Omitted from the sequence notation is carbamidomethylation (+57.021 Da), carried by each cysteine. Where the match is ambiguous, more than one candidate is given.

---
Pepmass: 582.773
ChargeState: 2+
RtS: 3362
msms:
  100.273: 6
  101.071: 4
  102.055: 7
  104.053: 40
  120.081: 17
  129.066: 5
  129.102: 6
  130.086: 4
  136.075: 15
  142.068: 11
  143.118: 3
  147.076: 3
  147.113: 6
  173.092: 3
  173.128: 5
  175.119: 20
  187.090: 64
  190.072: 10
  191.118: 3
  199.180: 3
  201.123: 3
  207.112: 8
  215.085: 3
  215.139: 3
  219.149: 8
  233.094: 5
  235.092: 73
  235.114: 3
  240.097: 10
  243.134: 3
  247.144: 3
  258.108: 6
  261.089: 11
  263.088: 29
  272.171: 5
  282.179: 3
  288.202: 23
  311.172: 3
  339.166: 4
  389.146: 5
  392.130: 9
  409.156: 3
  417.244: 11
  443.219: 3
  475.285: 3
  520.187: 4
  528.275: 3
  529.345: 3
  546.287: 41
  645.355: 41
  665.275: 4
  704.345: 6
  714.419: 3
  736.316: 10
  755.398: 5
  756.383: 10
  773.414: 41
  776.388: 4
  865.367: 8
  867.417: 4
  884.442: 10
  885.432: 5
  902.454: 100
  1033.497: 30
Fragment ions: 101.07 = immonium Q, 102.06 = immonium E, 104.05 = immonium M, 175.12 = y1+, 215.14 = internal EL-CO, 233.09 = internal ME-CO, 235.09 = a2+, 240.10 = internal EQ-H2O, 243.13 = internal EL, 258.11 = internal EQ, 261.09 = internal ME, 263.09 = b2+, 288.20 = y2+, 389.15 = internal MEQ, 392.13 = b3+, 417.24 = y3+, 443.22 = y7-NH3++, 520.19 = b4+, 528.28 = y4-H2O+, 546.29 = y4+, 645.36 = y5+, 755.40 = y6-H2O+, 756.38 = y6-NH3+, 773.41 = y6+, 884.44 = y7-H2O+, 885.43 = y7-NH3+, 902.45 = y7+, 1033.50 = y8+
Hits:
  MMEQVEELR (99%)
Mods: none
Formula: C47H81N13O17S2
Calculated monoisotopic mass: 1163.5315 Da
Intensity explained: 69%
Bonds covered: 8 of 8
Observed mass: 1163.531 Da
Residues whose order the peaks leave open: none

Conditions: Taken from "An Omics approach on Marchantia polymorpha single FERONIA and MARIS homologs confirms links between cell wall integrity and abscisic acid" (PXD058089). The sample analysed here came from Marchantia polymorpha. Recorded for this sample: run type: fraction series; material: thallus with rhizoids; pooled conditions: Tak-1, Tak-2, Mpfer-1, Mpmri-1; extract: strong cation exchange fractionation; fraction: SCX fraction 6. Protein cleavage by trypsin. Instrument = Q Exactive Plus; fragmentation = HCD.